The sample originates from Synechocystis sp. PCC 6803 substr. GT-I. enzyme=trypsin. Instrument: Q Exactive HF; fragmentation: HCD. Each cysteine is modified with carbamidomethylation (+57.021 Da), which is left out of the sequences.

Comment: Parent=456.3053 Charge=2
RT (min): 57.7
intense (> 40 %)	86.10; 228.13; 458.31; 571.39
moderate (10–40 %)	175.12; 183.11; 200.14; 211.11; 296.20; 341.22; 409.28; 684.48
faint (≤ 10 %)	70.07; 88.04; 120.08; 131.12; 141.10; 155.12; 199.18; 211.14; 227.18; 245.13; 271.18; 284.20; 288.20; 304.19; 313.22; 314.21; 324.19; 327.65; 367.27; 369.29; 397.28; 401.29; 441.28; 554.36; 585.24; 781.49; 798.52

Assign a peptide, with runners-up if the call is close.
1. LNLLGLIR 0.99

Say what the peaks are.
immonium L/I: 86.10
y1: 175.12
internal LL-CO: 199.18
a2: 200.14
b2-NH3: 211.11
internal LL: 227.18
b2: 228.13
y2-NH3: 271.18
internal LLG: 284.20
y2: 288.20
a3: 313.22
b3-NH3: 324.19
b3: 341.22
internal LLGL: 397.28
y3: 401.29
y4-NH3: 441.28
y4: 458.31
y5-NH3: 554.36
y5: 571.39
y6: 684.48
y7-NH3: 781.49
y7: 798.52